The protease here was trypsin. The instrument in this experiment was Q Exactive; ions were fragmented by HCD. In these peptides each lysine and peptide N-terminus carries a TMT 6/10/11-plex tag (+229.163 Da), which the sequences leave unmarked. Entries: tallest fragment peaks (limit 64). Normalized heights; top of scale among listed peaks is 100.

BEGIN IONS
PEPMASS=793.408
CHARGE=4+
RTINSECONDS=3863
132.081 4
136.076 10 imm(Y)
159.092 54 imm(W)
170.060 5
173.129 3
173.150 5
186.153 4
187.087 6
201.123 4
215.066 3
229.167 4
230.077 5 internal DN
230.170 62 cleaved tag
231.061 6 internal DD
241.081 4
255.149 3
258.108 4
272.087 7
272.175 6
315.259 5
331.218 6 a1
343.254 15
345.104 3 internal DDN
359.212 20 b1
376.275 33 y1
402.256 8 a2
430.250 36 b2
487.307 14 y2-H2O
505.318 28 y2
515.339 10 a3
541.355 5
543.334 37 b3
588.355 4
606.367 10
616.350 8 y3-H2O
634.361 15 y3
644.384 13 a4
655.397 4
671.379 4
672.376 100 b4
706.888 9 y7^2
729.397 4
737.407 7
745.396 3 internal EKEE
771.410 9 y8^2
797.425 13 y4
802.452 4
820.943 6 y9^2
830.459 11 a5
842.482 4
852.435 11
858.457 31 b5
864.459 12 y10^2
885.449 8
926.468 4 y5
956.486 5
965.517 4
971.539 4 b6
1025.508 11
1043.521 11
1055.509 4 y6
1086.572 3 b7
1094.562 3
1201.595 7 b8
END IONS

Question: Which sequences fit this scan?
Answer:
1. EALEWLDDNQSVEKEEYEEK - 99%

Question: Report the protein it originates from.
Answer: Luminal-binding protein 4 (KIW84_070677, A0A9D4ZUW7, Pisum sativum), residues 668 to 687.

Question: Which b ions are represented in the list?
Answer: b1, b2, b3, b4, b5, b6, b7 and b8.

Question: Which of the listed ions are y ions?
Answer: y1, y2, y3, y4, y5, y6, y7, y8, y9 and y10.

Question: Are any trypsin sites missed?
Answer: Missed cleavages: 1; C-terminal to K14.